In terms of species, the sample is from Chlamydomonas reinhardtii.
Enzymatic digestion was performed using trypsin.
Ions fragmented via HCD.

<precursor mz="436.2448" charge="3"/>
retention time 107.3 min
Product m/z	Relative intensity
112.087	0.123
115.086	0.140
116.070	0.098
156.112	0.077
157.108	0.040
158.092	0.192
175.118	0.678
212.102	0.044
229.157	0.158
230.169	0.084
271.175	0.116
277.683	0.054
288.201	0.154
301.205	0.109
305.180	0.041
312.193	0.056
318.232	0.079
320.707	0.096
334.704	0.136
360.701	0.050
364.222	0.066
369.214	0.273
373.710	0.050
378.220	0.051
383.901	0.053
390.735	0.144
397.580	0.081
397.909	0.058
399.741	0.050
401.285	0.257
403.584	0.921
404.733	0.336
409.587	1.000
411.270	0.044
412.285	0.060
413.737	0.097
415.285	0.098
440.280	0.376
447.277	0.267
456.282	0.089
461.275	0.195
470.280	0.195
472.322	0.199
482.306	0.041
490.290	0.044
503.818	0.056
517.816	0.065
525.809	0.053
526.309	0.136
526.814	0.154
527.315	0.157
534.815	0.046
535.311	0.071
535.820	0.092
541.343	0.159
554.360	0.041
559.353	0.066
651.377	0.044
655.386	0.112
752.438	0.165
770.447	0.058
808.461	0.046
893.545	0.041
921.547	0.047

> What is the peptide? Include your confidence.
[TMT6plex]-ARPNS[Phospho]ALLR
Conf.: 99%

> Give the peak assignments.
immonium R-NH3 at 112.087, y1-H2O at 157.108, y1-NH3 at 158.092, y1 at 175.118, internal PN at 212.102, b2 2+ at 229.157, intact tag at 230.169, y2-NH3 at 271.175, b3 2+ at 277.683, y2 at 288.201, b1 at 301.205, b4 2+ at 334.704, b5-H3PO4 2+ at 369.214, y3 at 401.285, precursor-H3PO4 3+ at 403.584, b6-H3PO4 2+ at 404.733, b2-NH3 at 440.280, b7-H3PO4 2+ at 461.275, y4 at 472.322, b8-H3PO4 2+ at 517.816, y5-H3PO4 at 541.343, b3 at 554.360, b4-NH3 at 651.377, y6-H3PO4 at 655.386, y7-H3PO4 at 752.438, b6-H3PO4 at 808.461, b7-H3PO4 at 921.547

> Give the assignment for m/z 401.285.
m/z 401.285 is due to y3, that is, the last 3 residues (LLR), charge 1+.

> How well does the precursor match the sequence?
theoretical_mz=436.2447; error=+0.3 ppm.

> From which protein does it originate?
Flagellar associated protein (CHLRE_16g654150v5, A0A2K3CT22), residues 529 to 537.